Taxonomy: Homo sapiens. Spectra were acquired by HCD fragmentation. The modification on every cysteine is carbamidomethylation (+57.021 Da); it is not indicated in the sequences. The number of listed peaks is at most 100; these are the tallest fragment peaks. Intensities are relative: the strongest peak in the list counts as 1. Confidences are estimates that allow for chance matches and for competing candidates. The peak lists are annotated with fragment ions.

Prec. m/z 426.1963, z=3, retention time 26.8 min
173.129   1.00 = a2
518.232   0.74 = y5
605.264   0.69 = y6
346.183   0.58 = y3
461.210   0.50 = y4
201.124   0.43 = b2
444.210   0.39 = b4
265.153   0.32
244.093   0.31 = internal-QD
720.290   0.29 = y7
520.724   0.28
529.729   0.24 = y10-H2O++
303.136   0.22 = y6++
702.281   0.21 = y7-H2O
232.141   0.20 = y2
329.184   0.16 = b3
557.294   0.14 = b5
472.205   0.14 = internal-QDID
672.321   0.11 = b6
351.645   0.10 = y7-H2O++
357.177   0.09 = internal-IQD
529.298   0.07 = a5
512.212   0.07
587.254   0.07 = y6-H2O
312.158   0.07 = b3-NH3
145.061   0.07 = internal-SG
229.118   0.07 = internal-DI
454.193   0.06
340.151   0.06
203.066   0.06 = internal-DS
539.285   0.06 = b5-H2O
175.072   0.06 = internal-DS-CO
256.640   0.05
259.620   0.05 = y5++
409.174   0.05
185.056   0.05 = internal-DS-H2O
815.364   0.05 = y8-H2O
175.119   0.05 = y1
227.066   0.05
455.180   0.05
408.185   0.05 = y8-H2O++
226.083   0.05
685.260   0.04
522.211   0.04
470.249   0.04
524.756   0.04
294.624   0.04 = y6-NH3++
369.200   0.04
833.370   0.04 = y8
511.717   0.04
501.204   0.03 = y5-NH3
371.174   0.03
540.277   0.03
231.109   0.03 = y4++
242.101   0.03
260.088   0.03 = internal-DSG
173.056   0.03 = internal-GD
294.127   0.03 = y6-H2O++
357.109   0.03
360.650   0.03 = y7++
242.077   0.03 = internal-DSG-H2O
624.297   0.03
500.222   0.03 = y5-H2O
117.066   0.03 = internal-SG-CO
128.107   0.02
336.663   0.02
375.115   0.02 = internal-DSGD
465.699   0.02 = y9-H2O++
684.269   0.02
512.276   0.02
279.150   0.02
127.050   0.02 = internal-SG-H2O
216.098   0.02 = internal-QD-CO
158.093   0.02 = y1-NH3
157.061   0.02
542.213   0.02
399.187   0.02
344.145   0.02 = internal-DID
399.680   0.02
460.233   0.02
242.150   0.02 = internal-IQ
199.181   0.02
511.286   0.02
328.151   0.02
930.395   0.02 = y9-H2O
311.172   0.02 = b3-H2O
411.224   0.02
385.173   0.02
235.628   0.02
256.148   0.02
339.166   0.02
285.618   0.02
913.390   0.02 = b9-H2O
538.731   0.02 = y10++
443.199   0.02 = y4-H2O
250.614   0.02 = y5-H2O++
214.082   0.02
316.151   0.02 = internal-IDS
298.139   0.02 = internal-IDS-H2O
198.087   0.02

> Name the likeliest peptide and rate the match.
SIQDIDSGDNGR - 99%

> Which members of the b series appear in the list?
b2, b3, b4, b5 and b6.